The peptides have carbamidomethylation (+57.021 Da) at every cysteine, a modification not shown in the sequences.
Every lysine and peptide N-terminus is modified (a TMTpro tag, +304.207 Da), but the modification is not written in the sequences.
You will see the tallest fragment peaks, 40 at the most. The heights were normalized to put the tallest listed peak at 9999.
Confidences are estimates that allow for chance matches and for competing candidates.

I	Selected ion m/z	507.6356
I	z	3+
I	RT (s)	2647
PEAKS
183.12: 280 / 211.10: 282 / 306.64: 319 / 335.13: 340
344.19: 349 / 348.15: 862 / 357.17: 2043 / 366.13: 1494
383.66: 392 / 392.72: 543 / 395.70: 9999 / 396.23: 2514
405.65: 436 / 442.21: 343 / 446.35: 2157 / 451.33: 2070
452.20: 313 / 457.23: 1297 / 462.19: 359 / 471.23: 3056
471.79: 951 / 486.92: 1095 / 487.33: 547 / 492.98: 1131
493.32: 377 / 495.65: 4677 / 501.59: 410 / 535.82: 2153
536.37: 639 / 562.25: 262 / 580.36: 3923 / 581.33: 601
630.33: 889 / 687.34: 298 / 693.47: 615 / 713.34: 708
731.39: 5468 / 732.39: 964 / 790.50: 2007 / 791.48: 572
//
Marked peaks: 451.33: y1 +K, 580.36: y2 +E, 693.47: y3 +I, 790.50: y4 +P, 395.70: y4^2, 446.35: y5^2 +T, 442.21: b1 +H, 630.33: b3 +ST, 731.39: b4 +T, 366.13: b4^2, 471.23: b6^2 +PI, 535.82: b7^2 +E, 713.34: b4-H2O, 357.17: b4-H2O^2, 452.20: y1 13C, 581.33: y2 13C, 732.39: b4 13C, 791.48: y4 13C
Leading candidate: HSTTPIEK [0.99]
Mods: only the fixed ones
Molecular formula: C55[13C]14H115N13[15N]4O20
Precursor error: -0.4 ppm
Bond coverage: 6 of 7
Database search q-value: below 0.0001
Source protein: ATP-dependent Clp protease proteolytic subunit (clpP, A0A291Q7T0)
Residues the ladder does not order: S2-T3

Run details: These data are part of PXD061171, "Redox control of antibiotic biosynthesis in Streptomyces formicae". Organism: Streptomyces formicae. Sample details: material: whole-cell biomass; medium: SFM agar; time: 5 days growth. The peptides come from proteins digested with trypsin. The measurements used Orbitrap Eclipse as the mass spectrometer and CID for fragmentation. Fragment masses are of low resolution, good to about 0.5 m/z.